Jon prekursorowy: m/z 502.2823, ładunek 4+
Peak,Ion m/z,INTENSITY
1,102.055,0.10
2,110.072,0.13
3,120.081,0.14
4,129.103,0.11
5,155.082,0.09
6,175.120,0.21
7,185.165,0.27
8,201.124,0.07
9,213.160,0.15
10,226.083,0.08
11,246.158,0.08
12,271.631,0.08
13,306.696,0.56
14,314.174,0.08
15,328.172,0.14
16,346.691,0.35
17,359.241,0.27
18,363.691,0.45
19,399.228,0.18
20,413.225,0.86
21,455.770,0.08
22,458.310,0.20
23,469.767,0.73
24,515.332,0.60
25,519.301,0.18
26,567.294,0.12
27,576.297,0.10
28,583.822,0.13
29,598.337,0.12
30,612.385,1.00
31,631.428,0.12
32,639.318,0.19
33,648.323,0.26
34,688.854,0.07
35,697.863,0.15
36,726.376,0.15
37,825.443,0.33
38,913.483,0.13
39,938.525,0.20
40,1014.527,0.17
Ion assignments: 102.055 -> immonium E, 110.072 -> immonium H, 155.082 -> internal-PG, 175.120 -> y1, 185.165 -> internal-VL-28, 213.160 -> internal-VL, 246.158 -> y2, 271.631 -> b4^2, 306.696 -> y6^2, 328.172 -> b5^2, 359.241 -> y3, 363.691 -> b6^2, 413.225 -> b7^2, 458.310 -> y4, 469.767 -> b8^2, 515.332 -> y5, 519.301 -> b9^2, 583.822 -> b10^2, 612.385 -> y6, 697.863 -> b12^2, 726.376 -> b6, 825.443 -> b7, 938.525 -> b8
Proposed peptides: {"M(+15.99)RHTLAVLVENNPGVLAR": "99%"}
Mods: oxidation on M1
Chemical formula: C86H148N28O25S
Monoisotopic mass: 2005.0891 Da
Mass error: +5.5 ppm
Share of listed intensity explained: 75%
Bond coverage: 13 of 17
Observed mass: 2005.100 Da

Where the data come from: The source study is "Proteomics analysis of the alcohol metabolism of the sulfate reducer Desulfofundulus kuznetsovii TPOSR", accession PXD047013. Species of origin: Desulfofundulus sp. TPOSR. Recorded for this sample: strain: TPOSR (DSM 110707); genome: GCF_011393055.1; material: cells; treatment: lactate (20 mM) as electron donor; time: mid-exponential phase. Proteolytic enzyme: trypsin. Instrument = Orbitrap Exploris 480; fragmentation = HCD.